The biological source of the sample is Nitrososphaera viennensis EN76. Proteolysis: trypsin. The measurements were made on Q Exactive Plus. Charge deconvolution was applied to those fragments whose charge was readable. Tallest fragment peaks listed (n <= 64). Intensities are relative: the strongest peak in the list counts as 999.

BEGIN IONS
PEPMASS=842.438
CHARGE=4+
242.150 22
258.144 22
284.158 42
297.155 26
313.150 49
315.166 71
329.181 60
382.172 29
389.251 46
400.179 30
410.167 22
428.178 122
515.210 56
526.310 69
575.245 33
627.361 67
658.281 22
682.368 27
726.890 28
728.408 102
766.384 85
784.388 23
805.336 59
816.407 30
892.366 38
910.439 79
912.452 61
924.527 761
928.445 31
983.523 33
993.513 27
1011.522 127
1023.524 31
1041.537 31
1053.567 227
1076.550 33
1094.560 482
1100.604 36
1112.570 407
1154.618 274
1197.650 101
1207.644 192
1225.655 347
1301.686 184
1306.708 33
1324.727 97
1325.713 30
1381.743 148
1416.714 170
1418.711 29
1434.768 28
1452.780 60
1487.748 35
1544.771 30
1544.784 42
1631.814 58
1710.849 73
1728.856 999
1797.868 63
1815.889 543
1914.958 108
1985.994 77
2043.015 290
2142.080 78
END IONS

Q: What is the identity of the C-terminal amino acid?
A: Arginine [R].

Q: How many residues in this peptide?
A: 34 amino acid residues.

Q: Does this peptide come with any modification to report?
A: Negative.

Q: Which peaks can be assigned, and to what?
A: 389.251 is y3 +TIR; 526.310 is y4 +H; 627.361 is y5 +T; 728.408 is y6 +T; 924.527 is y8 +PV; 1053.567 is y9 +E; 1154.618 is y10 +T; 1301.686 is y11 +F; 1416.714 is y12 +D; 1487.748 is y13 +A; 1544.771 is y14 +G; 1631.814 is y15 +S; 816.407 is y15(2+); 1728.856 is y16 +P; 1815.889 is y17 +S; 1914.958 is y18 +V; 1985.994 is y19 +A; 2043.015 is y20 +G; 2142.080 is y21 +V; 242.150 is b3 +ALG; 329.181 is b4 +S; 912.452 is b10; 1011.522 is b11 +V; 1112.570 is b12 +T; 1225.655 is b13 +L; 1324.727 is b14 +V; 1381.743 is b15 +G; 1452.780 is b16 +A; 726.890 is b16(2+); 1710.849 is y16-H2O; 1797.868 is y17-H2O; 1094.560 is b12-H2O; 1207.644 is b13-H2O; 1306.708 is b14-H2O; 682.368 is b15-H2O(2+); 1434.768 is b16-H2O; 983.523 is a11; 258.144 is internal-LGS; 284.158 is internal-VSP; 313.150 is internal-PSGA; 315.166 is internal-AGSV; 428.178 is internal-PSGAD; 575.245 is internal-PSGADF

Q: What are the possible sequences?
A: ALGSPDRAGSVTLVGAVSPSGADFTEPVTTHTIR
Confidence in the match: confident, 99%

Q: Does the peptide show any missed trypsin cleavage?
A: Number missed: 1, directly after R7.